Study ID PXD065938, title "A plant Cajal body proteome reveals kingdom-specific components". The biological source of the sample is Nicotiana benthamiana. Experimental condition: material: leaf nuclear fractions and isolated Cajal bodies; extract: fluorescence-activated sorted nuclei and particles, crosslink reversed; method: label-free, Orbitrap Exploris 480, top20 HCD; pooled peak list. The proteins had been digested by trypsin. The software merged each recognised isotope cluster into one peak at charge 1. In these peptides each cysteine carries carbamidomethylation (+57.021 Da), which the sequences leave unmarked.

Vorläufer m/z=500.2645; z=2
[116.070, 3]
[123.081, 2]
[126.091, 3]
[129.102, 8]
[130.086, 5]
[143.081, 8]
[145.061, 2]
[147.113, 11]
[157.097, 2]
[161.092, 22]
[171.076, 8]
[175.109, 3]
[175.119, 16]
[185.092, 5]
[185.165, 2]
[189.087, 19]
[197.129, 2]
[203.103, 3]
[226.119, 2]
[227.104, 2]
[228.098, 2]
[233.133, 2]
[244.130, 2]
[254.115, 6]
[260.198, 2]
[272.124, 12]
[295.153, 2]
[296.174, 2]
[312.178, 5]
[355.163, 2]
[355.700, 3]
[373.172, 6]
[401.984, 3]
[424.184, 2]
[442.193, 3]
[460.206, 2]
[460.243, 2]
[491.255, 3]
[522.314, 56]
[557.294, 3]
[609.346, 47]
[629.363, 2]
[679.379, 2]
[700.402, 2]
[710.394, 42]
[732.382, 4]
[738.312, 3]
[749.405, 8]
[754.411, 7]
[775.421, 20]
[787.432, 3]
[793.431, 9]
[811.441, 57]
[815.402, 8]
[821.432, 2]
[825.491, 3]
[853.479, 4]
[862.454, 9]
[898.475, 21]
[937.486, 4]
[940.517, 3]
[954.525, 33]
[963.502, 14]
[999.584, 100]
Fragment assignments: 157.097 -> int. SP-CO, 161.092 -> a2, 171.076 -> b2-H2O, 175.109 -> int. TT-CO, 175.119 -> y1, 185.092 -> int. SP, 189.087 -> b2, 203.103 -> int. TT, 272.124 -> b3-H2O, 295.153 -> y2-NH3, 296.174 -> y5-H2O++, 312.178 -> y2, 355.700 -> y6++, 373.172 -> b4-H2O, 460.206 -> b5-H2O, 491.255 -> p-H2O++, 522.314 -> y4, 609.346 -> y5, 710.394 -> y6, 793.431 -> y7-H2O, 811.441 -> y7, 898.475 -> y8
Suggested sequence: TSTTSPIHR
Match confidence: 99%
Modified residues: none
Chemical formula: C41H70N14O15
Calculated mass: 998.5145 Da
Precursor error: -0.1 ppm
Matched intensity: 53%
Cleavages seen: 7 of 8